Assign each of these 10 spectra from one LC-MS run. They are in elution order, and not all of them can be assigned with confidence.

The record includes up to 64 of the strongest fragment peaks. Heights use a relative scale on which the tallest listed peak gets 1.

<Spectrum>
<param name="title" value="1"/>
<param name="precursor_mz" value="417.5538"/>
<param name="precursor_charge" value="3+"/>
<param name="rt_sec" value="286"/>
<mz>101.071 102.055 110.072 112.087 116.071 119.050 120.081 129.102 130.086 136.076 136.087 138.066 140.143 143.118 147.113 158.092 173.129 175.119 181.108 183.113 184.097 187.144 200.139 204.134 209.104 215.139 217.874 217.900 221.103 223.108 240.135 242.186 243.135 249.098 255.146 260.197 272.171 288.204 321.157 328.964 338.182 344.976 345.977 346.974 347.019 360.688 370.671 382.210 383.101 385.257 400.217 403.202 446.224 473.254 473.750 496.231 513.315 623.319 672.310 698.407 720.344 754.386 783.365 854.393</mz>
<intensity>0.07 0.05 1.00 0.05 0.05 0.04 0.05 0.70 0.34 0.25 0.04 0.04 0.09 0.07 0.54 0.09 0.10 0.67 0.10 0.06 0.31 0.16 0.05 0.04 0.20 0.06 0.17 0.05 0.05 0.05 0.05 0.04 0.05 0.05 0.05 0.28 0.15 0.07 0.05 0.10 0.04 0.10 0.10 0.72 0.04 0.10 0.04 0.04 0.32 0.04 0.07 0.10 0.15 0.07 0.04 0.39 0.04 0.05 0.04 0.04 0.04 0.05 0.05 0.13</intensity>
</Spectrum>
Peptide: HAK[Succinyl]RPDADLK (90%)
Calculated mass: 1249.6415 Da; Mass error: -1.5 ppm; Organism: Mus musculus; Order not fixed by the main ion series: H1-A2, K3-D6, A7-D8
Identified fragments: H immonium = 110.072 | R-NH3 immonium = 112.087 | y1-H2O = 129.102 | y1-NH3 = 130.086 | y1 = 147.113 | a2 = 181.108 | b2 = 209.104 | y2-H2O = 242.186 | y2 = 260.197 | y6-NH3(2+) = 321.157 | b6(2+) = 403.202 | b8(2+) = 496.231

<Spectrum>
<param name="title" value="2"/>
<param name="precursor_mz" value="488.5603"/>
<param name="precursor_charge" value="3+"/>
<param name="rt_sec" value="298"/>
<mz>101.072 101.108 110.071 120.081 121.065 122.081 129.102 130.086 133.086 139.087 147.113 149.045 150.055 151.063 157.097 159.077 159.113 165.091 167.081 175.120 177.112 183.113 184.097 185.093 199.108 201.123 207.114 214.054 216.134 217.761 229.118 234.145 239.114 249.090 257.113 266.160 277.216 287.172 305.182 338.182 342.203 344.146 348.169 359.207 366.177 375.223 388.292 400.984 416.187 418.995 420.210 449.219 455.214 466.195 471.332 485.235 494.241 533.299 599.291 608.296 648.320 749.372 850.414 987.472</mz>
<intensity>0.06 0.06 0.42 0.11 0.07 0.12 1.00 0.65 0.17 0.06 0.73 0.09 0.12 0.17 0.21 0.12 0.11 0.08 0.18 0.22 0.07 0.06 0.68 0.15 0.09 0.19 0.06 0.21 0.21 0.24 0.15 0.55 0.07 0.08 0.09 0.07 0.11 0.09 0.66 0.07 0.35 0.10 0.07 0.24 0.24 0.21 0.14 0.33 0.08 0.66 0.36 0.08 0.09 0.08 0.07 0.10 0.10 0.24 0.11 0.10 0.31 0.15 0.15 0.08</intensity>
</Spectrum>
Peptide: TM[Oxidation]K[Succinyl]HTTDLDASK (99%)
Calculated mass: 1462.6610 Da; Mass error: -1.3 ppm; Organism: Mus musculus; Order not fixed by the main ion series: T1-M2
Identified fragments: K immonium = 101.108 | H immonium = 110.071 | y1-H2O = 129.102 | y1-NH3 = 130.086 | y1 = 147.113 | AS internal = 159.077 | b2-CH4SO = 185.093 | DL-CO internal = 201.123 | y2-H2O = 216.134 | DL internal = 229.118 | y2 = 234.145 | HT internal = 239.114 | b2 = 249.090 | y3-H2O = 287.172 | y3 = 305.182 | K[Succinyl]H-CO internal = 338.182 | DLD internal = 344.146 | K[Succinyl]H internal = 366.177 | y4 = 420.210 | b7(2+) = 466.195 | y9-H2O(2+) = 485.235 | y9(2+) = 494.241 | y10-H2O(2+) = 599.291 | y10(2+) = 608.296 | y6 = 648.320 | y7 = 749.372 | y8 = 850.414 | y9 = 987.472

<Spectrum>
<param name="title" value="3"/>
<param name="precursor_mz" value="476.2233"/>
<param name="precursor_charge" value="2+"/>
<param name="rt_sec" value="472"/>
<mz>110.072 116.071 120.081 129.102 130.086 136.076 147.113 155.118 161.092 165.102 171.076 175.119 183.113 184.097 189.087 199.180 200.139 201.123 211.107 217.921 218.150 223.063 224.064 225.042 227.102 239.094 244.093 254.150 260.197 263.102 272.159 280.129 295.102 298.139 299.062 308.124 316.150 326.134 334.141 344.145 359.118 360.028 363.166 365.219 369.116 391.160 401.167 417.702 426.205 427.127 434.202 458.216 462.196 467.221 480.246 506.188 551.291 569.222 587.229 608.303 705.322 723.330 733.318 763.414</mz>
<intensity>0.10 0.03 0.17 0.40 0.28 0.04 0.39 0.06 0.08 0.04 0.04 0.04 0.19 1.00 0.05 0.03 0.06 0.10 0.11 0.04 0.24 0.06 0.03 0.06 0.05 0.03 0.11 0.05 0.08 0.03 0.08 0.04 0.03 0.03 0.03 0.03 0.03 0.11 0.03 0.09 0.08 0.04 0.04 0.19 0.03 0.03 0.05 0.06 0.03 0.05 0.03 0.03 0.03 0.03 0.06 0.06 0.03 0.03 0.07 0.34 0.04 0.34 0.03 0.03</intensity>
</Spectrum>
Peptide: K[Succinyl]DGADFAK (99%)
Calculated mass: 950.4345 Da; Mass error: -2.6 ppm; Order not fixed by the main ion series: none
Identified fragments: F immonium = 120.081 | y1-H2O = 129.102 | y1-NH3 = 130.086 | y1 = 147.113 | y2-H2O = 200.139 | a1 = 201.123 | y2 = 218.150 | DGA internal = 244.093 | DF internal = 263.102 | a2 = 316.150 | b2-H2O = 326.134 | ADF internal = 334.141 | b2 = 344.145 | DGAD internal = 359.118 | y3 = 365.219 | GADF internal = 391.160 | b3 = 401.167 | parent-H2O(2+) = 467.221 | y4 = 480.246 | b5-H2O = 569.222 | b5 = 587.229 | y6 = 608.303 | y7-H2O = 705.322 | y7 = 723.330

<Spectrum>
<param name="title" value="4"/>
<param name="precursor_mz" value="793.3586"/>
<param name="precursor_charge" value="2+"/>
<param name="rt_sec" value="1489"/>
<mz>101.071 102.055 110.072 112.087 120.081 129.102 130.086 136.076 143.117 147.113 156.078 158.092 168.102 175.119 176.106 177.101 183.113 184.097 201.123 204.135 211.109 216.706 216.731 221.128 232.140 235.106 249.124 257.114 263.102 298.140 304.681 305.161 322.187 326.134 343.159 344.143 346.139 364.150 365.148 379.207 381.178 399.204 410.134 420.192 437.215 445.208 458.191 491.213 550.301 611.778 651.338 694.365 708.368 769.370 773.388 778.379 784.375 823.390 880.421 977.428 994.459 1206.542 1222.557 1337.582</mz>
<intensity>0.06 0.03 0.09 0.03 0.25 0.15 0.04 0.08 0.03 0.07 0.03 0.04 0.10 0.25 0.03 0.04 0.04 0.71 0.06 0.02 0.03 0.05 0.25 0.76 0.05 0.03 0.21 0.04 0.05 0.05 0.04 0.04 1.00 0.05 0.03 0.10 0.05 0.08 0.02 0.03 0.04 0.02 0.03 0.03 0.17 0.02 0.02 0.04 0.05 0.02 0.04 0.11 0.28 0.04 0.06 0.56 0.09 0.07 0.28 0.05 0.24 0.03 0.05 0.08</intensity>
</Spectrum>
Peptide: TFDK[Succinyl]NGDGTIDFR (99%)
Calculated mass: 1584.7056 Da; Mass error: -1.9 ppm; Order not fixed by the main ion series: T1-F2
Identified fragments: R-NH3 immonium = 112.087 | F immonium = 120.081 | y1-NH3 = 158.092 | y1 = 175.119 | a2 = 221.128 | FD-CO internal = 235.106 | b2 = 249.124 | FD internal = 263.102 | y2-NH3 = 305.161 | y2 = 322.187 | K[Succinyl]N internal = 343.159 | DK[Succinyl] internal = 344.143 | b3-H2O = 346.139 | b3 = 364.150 | y3-NH3 = 420.192 | y3 = 437.215 | DK[Succinyl]N internal = 458.191 | FDK[Succinyl] internal = 491.213 | y4 = 550.301 | y10(2+) = 611.778 | y5 = 651.338 | y6 = 708.368 | y7 = 823.390 | y8 = 880.421 | y9-NH3 = 977.428 | y9 = 994.459 | y10 = 1222.557 | y11 = 1337.582

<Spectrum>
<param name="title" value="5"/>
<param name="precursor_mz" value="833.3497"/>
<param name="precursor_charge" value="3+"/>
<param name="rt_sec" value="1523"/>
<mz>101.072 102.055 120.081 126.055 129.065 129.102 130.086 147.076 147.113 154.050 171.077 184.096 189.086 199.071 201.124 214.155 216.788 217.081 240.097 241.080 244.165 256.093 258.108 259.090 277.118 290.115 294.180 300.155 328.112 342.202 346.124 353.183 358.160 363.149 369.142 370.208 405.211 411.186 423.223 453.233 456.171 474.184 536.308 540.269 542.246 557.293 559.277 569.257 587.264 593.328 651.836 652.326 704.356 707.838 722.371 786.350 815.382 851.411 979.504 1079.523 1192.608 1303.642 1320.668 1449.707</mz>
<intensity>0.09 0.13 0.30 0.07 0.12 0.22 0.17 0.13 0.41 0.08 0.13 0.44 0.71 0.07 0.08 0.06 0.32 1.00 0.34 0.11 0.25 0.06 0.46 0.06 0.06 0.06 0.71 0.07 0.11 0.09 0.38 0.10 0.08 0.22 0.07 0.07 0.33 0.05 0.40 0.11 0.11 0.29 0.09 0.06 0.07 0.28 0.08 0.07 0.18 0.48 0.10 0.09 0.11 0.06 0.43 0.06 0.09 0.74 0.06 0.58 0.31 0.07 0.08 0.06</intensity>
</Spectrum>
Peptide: DSAQK[Succinyl]DDM[Oxidation]IFEDC[Carbamidomethyl]GNVPSEPK (60%) / anything else (40%)
Identified fragments: Q immonium = 101.072 | E immonium = 102.055 | F immonium = 120.081 | y1-H2O = 129.102 | y1-NH3 = 130.086 | y1 = 147.113 | y2 = 244.165 | b3-H2O = 256.093 | y8-H2O(2+) = 405.211 | y5-NH3 = 540.269 | y5 = 557.293

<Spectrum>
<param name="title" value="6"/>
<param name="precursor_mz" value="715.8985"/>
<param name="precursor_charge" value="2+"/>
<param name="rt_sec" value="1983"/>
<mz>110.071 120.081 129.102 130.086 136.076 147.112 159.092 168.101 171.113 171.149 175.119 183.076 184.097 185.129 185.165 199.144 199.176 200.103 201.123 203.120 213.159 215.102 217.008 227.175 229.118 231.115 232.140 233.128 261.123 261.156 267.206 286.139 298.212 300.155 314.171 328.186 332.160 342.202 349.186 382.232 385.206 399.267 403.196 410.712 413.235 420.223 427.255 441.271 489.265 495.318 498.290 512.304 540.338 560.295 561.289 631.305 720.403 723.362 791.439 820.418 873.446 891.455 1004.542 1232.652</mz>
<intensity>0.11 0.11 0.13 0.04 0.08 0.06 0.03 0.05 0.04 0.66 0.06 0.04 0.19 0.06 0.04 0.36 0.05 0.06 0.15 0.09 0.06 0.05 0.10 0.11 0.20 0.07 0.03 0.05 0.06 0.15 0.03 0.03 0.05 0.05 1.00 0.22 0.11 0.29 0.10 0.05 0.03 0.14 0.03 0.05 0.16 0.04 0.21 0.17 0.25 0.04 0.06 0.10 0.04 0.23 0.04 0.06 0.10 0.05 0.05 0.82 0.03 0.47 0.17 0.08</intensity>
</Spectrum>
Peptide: VVDLLAPYAK[Succinyl]GGK (99%)
Calculated mass: 1429.7817 Da; Mass error: +0.5 ppm; Organism: Mus musculus; Order not fixed by the main ion series: Y8-A9
Identified fragments: y1-H2O = 129.102 | y1-NH3 = 130.086 | Y immonium = 136.076 | y1 = 147.112 | a2 = 171.149 | LA internal = 185.129 | b2 = 199.144 | DL-CO internal = 201.123 | VD internal = 215.102 | LL internal = 227.175 | DL internal = 229.118 | PY-CO internal = 233.128 | PY internal = 261.123 | y3 = 261.156 | K[Succinyl]G internal = 286.139 | LLA internal = 298.212 | AK[Succinyl] internal = 300.155 | b3 = 314.171 | VDL internal = 328.186 | APY internal = 332.160 | DLL internal = 342.202 | APYA internal = 403.196 | y7(2+) = 410.712 | b4 = 427.255 | VDLL internal = 441.271 | y4 = 489.265 | b5 = 540.338 | y6 = 723.362 | y7 = 820.418 | y8 = 891.455 | y9 = 1004.542 | y11 = 1232.652

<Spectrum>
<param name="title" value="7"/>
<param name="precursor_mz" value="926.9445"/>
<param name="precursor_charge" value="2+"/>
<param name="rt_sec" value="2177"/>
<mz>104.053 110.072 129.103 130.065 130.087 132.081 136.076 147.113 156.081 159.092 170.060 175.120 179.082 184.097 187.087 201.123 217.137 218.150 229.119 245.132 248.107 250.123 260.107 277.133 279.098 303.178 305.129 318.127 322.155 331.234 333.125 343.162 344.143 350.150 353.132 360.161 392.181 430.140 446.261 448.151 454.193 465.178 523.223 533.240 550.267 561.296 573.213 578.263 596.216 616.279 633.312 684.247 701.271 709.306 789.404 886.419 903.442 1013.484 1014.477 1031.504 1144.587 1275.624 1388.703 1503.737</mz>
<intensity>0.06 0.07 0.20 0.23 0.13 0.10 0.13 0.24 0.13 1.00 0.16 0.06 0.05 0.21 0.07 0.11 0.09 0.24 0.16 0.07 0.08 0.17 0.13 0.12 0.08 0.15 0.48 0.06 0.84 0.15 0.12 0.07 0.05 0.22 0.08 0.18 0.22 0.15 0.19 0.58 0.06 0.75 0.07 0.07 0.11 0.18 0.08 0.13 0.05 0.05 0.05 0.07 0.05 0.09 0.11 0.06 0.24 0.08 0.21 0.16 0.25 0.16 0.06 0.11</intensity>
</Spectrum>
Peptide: WYDLMIQNK[Succinyl]DDLAK (99%)
Calculated mass: 1851.8713 Da; Mass error: +1.7 ppm; Organism: Mus musculus; Order not fixed by the main ion series: W1-Y2, K9-D10
Identified fragments: M immonium = 104.053 | y1-H2O = 129.103 | y1-NH3 = 130.087 | Y immonium = 136.076 | y1 = 147.113 | W immonium = 159.092 | y2-NH3 = 201.123 | LM-CO internal = 217.137 | y2 = 218.150 | DL internal = 229.119 | LM internal = 245.132 | YD internal = 279.098 | a2 = 322.155 | y3 = 331.234 | NK[Succinyl] internal = 343.162 | K[Succinyl]D internal = 344.143 | b2 = 350.150 | DLM internal = 360.161 | YDL internal = 392.181 | y4 = 446.261 | b3 = 465.178 | YDLM internal = 523.223 | a4 = 550.267 | NK[Succinyl]DD internal = 573.213 | b4 = 578.263 | b5 = 709.306 | y6 = 789.404 | y7-NH3 = 886.419 | y7 = 903.442 | y8-H2O = 1013.484 | y8-NH3 = 1014.477 | y8 = 1031.504 | y9 = 1144.587 | y10 = 1275.624 | y11 = 1388.703 | y12 = 1503.737

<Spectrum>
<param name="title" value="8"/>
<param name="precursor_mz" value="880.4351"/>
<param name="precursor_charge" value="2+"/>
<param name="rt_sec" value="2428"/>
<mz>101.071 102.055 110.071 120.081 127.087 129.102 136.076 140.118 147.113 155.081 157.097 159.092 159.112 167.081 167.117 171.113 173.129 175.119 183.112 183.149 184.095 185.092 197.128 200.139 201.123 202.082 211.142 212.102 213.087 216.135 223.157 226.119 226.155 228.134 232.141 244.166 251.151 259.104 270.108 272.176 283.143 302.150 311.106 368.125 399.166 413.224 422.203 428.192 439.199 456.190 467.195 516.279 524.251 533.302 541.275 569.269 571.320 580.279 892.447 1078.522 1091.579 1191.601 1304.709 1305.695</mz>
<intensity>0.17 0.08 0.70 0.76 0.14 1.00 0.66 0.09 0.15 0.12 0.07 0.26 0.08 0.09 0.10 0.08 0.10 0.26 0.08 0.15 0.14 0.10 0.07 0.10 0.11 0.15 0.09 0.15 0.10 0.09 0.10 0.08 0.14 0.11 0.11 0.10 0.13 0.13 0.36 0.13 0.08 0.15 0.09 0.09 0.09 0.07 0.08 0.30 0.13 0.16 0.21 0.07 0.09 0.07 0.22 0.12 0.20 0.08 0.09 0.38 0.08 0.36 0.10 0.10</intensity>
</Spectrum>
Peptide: GPDWILGEMK[Succinyl]TSGLR (99%)
Calculated mass: 1758.8611 Da; Mass error: -3.1 ppm; Organism: Mus musculus; Order not fixed by the main ion series: G1-P2, G7-E8, M9-K10, T11-L14
Identified fragments: E immonium = 102.055 | a2 = 127.087 | b2 = 155.081 | W immonium = 159.092 | y1 = 175.119 | b3 = 270.108 | PDW internal = 399.166 | a4 = 428.192 | b4 = 456.190 | y5-NH3 = 516.279 | y5 = 533.302 | a5 = 541.275 | b5 = 569.269 | y7 = 892.447 | y9 = 1078.522 | y10 = 1191.601

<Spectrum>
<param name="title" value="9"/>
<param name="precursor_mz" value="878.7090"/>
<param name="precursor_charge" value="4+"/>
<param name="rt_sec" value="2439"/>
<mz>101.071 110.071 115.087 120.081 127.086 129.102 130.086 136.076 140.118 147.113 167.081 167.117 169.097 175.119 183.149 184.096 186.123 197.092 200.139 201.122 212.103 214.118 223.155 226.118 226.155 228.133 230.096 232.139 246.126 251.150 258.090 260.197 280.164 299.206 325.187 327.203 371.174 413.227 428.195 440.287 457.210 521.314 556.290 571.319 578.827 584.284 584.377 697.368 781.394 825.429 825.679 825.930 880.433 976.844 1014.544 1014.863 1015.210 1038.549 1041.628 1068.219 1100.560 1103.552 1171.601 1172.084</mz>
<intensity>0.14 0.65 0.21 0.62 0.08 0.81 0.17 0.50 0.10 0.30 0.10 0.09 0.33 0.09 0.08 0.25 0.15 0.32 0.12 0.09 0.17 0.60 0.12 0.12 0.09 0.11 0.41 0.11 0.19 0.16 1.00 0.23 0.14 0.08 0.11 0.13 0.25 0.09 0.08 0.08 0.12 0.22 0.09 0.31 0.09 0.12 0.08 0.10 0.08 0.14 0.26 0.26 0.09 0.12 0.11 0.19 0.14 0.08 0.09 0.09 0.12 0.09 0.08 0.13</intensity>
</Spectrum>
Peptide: VNPC[Carbamidomethyl]IGGVILFHETLYQK[Succinyl]ADDGRPFPQVIK (90%)
Calculated mass: 3510.7970 Da; Mass error: +2.8 ppm; Organism: Mus musculus; Order not fixed by the main ion series: V1-N2, P3-C4, G6-F11, H12-E13, T14-L15, Y16-D20, G22-F25, P26-V28
Identified fragments: Q immonium = 101.071 | H immonium = 110.071 | F immonium = 120.081 | y1-H2O = 129.102 | y1-NH3 = 130.086 | Y immonium = 136.076 | y1 = 147.113 | a2 = 186.123 | b2-NH3 = 197.092 | b2 = 214.118 | IGG internal = 228.133 | y2 = 260.197 | PQV internal = 325.187 | IGGV internal = 327.203 | PC[Carbamidomethyl]I internal = 371.174 | PC[Carbamidomethyl]IG internal = 428.195 | y9(2+) = 521.314 | a5 = 556.290 | y10(2+) = 578.827 | b5 = 584.284 | y5 = 584.377 | y19(3+) = 781.394 | y28(4+) = 825.429 | y28(4+) 13C = 825.679 | b15(2+) = 825.930 | y25(3+) = 976.844 | y26(3+) = 1014.544 | y17(2+) = 1038.549 | y9 = 1041.628 | y19(2+) = 1171.601

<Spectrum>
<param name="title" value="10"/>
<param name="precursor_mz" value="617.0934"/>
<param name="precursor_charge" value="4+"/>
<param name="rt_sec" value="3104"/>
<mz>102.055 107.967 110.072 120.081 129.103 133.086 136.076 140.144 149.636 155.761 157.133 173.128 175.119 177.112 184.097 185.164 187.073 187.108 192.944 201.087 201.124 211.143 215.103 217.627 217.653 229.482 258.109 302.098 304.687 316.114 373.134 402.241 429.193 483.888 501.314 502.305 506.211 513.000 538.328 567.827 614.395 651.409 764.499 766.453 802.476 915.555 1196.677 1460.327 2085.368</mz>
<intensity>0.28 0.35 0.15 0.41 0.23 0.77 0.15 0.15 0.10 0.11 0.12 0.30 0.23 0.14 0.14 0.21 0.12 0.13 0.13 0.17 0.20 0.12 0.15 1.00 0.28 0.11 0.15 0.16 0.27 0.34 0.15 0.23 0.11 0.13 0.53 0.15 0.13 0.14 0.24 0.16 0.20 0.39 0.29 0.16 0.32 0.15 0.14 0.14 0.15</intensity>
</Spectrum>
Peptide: K[Succinyl]PLVIIAEDVDGEALSTLVLNR (90%)
Calculated mass: 2464.3425 Da; Mass error: +0.8 ppm; Organism: Mus musculus; Order not fixed by the main ion series: K1-V4, A7-A14, S16-T17, L20-N21
Identified fragments: E immonium = 102.055 | y1 = 175.119 | a1 = 201.124 | GEA internal = 258.109 | DGE internal = 302.098 | AED internal = 316.114 | DGEA internal = 373.134 | y3 = 402.241 | y4 = 501.314 | b4 = 538.328 | y5 = 614.395 | b5 = 651.409 | b6 = 764.499 | y7 = 802.476 | y8 = 915.555

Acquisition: Sample: Mus musculus. Conditions of this sample: strain: C57BL/6; material: brain tissue; treatment: sham (saline injection); time: 3 days after surgery; extract: succinyllysine-enriched peptides. Proteins were cut into peptides with trypsin. Spectra were recorded on Q Exactive HF using HCD fragmentation.